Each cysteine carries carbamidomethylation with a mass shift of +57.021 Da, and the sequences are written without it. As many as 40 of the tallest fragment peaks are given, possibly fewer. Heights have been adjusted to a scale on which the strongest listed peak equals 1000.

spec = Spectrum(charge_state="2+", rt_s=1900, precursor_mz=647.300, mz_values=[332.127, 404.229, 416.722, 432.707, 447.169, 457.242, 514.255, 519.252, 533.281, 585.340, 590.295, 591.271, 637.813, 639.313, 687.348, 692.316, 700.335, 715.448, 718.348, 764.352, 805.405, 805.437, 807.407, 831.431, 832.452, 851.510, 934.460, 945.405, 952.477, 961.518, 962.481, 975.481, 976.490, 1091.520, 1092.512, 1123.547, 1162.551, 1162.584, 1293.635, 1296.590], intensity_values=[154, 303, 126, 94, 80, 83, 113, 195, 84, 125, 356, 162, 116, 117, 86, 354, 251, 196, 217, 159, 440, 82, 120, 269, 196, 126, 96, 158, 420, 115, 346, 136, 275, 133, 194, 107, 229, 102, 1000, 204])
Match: MAEMIQADWAK
Conf.: confident, 99%
Chemical formula: C56H88N14O17S2
Theoretical neutral mass: 1292.5893 Da
Explained intensity: 30%
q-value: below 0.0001
From protein: Dipeptide-binding protein (dppA, P23847)
Species: Escherichia coli
Observed mass: 1292.585 Da
Order not shown by the fragments: W9-K11
Fragment ions:
m/z 404.23: y3
m/z 519.25: y4
m/z 590.30: y5
m/z 718.35: y6
m/z 831.43: y7
m/z 962.48: y8
m/z 1091.52: y9
m/z 1162.55: y10
m/z 332.13: b3
m/z 700.34: y6-H2O

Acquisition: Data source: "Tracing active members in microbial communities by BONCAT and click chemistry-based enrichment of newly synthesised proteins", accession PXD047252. Species listed for the study: Saccharomyces cerevisiae and Escherichia coli str. K-12 substr. W3110. The study develops a workflow to enrich newly synthesised proteins labelled by BONCAT (azidohomoalanine) using click chemistry and streptavidin affinity capture for metaproteomics. It was tested on a mixture of AHA-labelled E. coli shifted from glucose to lactose and unlabelled yeast. It was then applied to a laboratory biogas reactor community shifted from glucose to ethanol. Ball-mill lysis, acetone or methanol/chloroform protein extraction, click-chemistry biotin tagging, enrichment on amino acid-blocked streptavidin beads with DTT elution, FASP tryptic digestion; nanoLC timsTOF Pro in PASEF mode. Conditions of this sample: extract: newly synthesised protein eluate (amino acid-blocked streptavidin beads). Protein cleavage by trypsin. Instrument = Bruker Daltonics timsTOF series.